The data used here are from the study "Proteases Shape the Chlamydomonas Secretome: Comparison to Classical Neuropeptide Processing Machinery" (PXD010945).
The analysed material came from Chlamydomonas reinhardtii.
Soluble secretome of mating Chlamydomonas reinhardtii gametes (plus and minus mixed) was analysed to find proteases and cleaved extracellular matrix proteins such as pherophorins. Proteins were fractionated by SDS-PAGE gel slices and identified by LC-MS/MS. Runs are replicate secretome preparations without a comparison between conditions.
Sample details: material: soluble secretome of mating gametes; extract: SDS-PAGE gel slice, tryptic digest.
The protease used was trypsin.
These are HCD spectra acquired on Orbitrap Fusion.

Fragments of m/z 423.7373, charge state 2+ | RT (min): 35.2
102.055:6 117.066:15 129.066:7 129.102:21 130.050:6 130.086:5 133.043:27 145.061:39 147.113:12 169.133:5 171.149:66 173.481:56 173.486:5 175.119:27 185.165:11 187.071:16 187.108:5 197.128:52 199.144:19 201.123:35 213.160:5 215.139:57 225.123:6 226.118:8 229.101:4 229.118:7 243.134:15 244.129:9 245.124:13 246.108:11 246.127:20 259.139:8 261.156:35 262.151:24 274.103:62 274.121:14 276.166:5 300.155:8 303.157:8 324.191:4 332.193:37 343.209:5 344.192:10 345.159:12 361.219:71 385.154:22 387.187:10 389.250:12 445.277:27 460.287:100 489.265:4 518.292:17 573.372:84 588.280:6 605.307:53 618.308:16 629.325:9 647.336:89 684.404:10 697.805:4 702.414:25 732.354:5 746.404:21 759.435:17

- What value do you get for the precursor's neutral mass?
  Taking the proton mass 1.00728 off the m/z and then multiplying by 2 gives 845.460 Da.

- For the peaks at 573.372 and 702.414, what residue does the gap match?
  The spacing comes out at 129.042. That corresponds to glutamate (E), residue mass 129.043.

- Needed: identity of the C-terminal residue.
  R = arginine.

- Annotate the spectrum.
  * 460.29 = y4
* 573.37 = y5
* 361.22 = y3
* 274.10 = b3
* 145.06 = b2
* 175.12 = y1
* 702.41 = y6
* 262.15 = y2
* 759.44 = y7
* 117.07 = a2
* 245.12 = y2-17
* 246.11 = a3
* 387.19 = b4
* 344.19 = y3-17
* 684.40 = y6-18
* 300.16 = int(GEL)
* 102.06 = imm E
* 343.21 = y3-18

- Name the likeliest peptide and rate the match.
  SGELVVSR - near certain

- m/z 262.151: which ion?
  The signal at m/z 262.151 is annotated y2: the last 2 residues (SR), charge 1+.

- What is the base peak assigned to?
  It is y4 at m/z 460.287: the last 4 residues (VVSR), charge 1+.